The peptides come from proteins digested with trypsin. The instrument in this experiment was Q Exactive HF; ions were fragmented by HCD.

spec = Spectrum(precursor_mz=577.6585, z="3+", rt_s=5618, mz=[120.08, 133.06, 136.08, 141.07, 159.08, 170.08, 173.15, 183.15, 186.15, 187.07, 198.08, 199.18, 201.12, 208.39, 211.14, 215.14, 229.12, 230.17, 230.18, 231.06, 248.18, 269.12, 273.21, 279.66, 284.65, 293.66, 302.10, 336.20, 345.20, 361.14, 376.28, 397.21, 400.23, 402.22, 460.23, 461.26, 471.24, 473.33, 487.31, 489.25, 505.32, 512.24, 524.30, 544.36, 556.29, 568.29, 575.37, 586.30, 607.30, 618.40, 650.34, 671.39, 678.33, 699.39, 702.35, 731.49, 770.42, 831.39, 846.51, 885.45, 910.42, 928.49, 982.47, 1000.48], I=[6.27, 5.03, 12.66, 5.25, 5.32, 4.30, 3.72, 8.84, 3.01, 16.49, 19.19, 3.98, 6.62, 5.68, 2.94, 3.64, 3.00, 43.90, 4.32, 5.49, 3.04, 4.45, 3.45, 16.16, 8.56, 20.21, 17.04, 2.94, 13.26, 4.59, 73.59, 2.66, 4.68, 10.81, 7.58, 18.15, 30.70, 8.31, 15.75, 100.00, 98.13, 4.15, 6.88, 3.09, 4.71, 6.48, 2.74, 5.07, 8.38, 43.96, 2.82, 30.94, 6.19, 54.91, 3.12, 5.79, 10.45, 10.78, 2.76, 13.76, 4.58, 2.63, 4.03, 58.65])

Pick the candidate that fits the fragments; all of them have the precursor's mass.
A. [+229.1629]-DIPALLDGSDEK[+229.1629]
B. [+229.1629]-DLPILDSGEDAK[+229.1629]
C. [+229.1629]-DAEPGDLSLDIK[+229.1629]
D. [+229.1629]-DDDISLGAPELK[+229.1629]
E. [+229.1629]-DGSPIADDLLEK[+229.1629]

Which one? E, [+229.1629]-DGSPIADDLLEK[+229.1629]. b and y ions matched: 3 for A, 2 for B, 2 for C, 4 for D and 13 for E.

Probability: 99%
Interpreted peaks: y1 376.28 | y2 505.32 | y3 618.40 | y4 731.49 | y5 846.51 | b1 345.20 | b2 402.22 | b3 489.25 | b4 586.30 | b5 699.39 | b6 770.42 | b7 885.45 | b8 1000.48 | y2-H2O 487.31 | b3-H2O 471.24 | b4-H2O 568.29 | b8-H2O 982.47 | a3 461.26 | a5 671.39 | internal-AD-CO 159.08 | internal-PI-CO 183.15 | internal-AD 187.07 | internal-DL-CO 201.12 | internal-PI 211.14 | internal-DL 229.12 | internal-DD 231.06 | internal-ADD 302.10 | internal-PIAD 397.21 | internal-PIADD 512.24 | tag ion 230.17